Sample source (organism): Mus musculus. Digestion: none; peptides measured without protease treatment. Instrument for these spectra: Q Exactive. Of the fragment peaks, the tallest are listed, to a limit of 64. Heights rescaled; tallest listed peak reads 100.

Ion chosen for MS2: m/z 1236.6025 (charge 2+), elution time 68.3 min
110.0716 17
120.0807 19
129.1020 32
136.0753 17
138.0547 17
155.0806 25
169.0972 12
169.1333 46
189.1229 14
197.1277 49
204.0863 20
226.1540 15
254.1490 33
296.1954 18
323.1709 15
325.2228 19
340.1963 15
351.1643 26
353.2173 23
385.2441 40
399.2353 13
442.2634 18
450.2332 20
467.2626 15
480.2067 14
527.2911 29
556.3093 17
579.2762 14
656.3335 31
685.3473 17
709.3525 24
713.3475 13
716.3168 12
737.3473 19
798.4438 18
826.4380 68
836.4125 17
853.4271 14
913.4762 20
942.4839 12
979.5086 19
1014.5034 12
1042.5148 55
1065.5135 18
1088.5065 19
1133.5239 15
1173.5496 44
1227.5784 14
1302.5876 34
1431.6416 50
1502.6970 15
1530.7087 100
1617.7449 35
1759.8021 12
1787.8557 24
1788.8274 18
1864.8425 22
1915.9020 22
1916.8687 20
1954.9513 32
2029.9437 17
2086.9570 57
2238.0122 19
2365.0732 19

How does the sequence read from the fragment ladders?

In neutral form, the 2+ precursor at m/z 1236.6025 has a mass of 2471.190 Da.

Start at 19.018 (water plus a proton) and follow the y series from the C-terminus:
y2 189.1229: +170.1051 = possibly A + V, or G + L/I (order not shown)
y4 385.2441: +196.1212 = possibly P + V (order not shown)
y5 442.2634: +57.0193 = G
y6 556.3093: +114.0459 = N
y7 685.3473: +129.0380 = E
y8 798.4438: +113.0965 = L/I
y10 942.4839: +144.0401 = possibly G + S (order not shown)
What remains between the final y ion and the whole peptide (MH+)? 1529.71 = a stretch that the mass alone does not identify

Reading the b ions from the N-terminus, with a proton (1.007) as the start:
b? 399.2353: +398.2280 = a stretch that the mass alone does not identify
b? 527.2911: +128.0558 = Q
b? 656.3335: +129.0424 = E
b? 713.3475: +57.0140 = G
b? 826.4380: +113.0905 = L/I
b? 913.4762: +87.0382 = S
b? 1042.5148: +129.0386 = E
b? 1173.5496: +131.0348 = M
b? 1302.5876: +129.0380 = E
b? 1431.6416: +129.0540 = E
b? 1530.7087: +99.0671 = V
b? 1617.7449: +87.0362 = S
b? 1787.8557: +170.1108 = possibly A + V, or G + L/I (order not shown)

Across the two ladders, b 1617.7449 to the complement of y 798.4438: 57.02 = G

That gives <398.2280>QEGLSEMEEVSGLENG<196.1212><170.1051>; these steps do not settle the rest. I and L are not distinguished.

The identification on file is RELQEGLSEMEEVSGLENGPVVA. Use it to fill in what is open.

398.2280 Da is REL, whose residues add up to 398.228.
196.1212 Da is PV, whose residues add up to 196.121.
170.1051 Da is VA, whose residues add up to 170.106.
Peptide mass: 2471.185 Da (calculated).

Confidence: 99%
Assignments: int(GP) = 155.08, int(PV-CO) = 169.13, y(2) = 189.12, int(PV) = 197.13, int(GPV) = 254.15, int(PVV) = 296.20, int(GPVV) = 353.22, y(4) = 385.24, b(3) = 399.24, y(5) = 442.26, b(4) = 527.29, y(6) = 556.31, b(5) = 656.33, y(7) = 685.35, b(6) = 713.35, b(12)^2+ = 716.32, y(8) = 798.44, b(7) = 826.44, b(8) = 913.48, y(10) = 942.48, b(9) = 1042.51, b(21)-H2O^2+ = 1133.52, b(10) = 1173.55, precursor-H2O^2+ = 1227.58, b(11) = 1302.59, b(12) = 1431.64, b(13) = 1530.71, b(14) = 1617.74, b(16) = 1787.86, b(17) = 1916.87